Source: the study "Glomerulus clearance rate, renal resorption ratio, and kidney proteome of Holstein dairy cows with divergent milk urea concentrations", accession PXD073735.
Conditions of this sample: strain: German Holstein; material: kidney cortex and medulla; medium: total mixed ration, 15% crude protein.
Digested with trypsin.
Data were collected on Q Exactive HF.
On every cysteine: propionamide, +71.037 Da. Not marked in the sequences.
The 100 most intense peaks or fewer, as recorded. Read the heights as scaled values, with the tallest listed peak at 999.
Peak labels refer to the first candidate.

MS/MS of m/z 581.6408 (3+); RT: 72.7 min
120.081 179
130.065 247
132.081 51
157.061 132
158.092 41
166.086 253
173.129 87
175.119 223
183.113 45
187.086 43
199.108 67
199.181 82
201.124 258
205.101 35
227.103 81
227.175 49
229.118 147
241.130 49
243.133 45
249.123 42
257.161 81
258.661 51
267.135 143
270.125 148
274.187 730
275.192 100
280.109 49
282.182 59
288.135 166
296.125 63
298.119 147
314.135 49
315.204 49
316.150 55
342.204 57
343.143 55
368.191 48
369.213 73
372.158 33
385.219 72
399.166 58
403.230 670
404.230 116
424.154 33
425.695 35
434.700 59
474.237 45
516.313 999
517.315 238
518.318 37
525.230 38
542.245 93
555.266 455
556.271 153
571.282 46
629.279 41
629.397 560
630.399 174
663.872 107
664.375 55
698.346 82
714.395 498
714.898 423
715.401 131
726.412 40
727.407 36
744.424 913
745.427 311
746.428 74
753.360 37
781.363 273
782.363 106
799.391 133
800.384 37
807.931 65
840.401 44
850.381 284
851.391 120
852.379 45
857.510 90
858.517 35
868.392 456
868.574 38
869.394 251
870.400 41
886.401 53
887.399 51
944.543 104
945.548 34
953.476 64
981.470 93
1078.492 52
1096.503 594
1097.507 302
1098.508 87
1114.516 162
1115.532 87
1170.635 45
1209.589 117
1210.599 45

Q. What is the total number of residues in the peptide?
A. It has 14 residues.

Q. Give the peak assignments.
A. 158.092: y_1-NH3; 173.129: int(SL-CO); 175.119: y_1; 183.113: int(SL-H2O); 199.108: int(PE-CO); 199.181: int(LL-CO); 201.124: int(SL); 227.103: int(PE); 227.175: int(LL); 229.118: int(LD); 243.133: int(LE); 257.161: y_2-NH3; 258.661: y_4 2+; 274.187: y_2; 275.192: y_2 isotope; 288.135: a_2; 296.125: int(PES-H2O); 298.119: b_2-H2O; 314.135: int(PES); 315.204: y_5 2+; 316.150: int(SLD); 342.204: int(LDL); 385.219: y_3-H2O; 399.166: b_3-H2O; 403.230: y_3; 404.230: y_3 isotope; 434.700: b_7-H2O 2+; 516.313: y_4; 517.315: y_4 isotope; 518.318: y_4 2nd isotope; 542.245: int(PESLD); 555.266: b_4-H2O; 556.271: b_4-H2O isotope; 629.397: y_5; 630.399: y_5 isotope; 663.872: y_11 2+; 664.375: y_11 2+ isotope; 714.395: y_12 2+; 714.898: y_12 2+ isotope; 715.401: y_12 2+ 2nd isotope; 726.412: y_6-H2O; 744.424: y_6; 745.427: y_6 isotope; 746.428: y_6 2nd isotope; 781.363: b_6-H2O; 782.363: b_6-H2O isotope; 857.510: y_7; 858.517: y_7 isotope; 868.392: b_7-H2O; 869.394: b_7-H2O isotope; 870.400: b_7-H2O 2nd isotope; 886.401: b_7; 887.399: b_7 isotope; 944.543: y_8; 945.548: y_8 isotope; 981.470: b_8-H2O; 1096.503: b_9-H2O; 1097.507: b_9-H2O isotope; 1098.508: b_9-H2O 2nd isotope; 1114.516: b_9; 1170.635: y_10; 1209.589: b_10-H2O; 1210.599: b_10-H2O isotope

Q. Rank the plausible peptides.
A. EWTRPESLDLLEVR
Conf.: confident
Alternatives: n/a

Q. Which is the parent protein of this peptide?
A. Leukocyte elastase inhibitor (SERPINB1, Q1JPB0), residues 256 to 269.

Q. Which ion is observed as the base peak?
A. The ion observed at m/z 516.313 is y_4. It represents the last 4 residues (LEVR), charge 1+.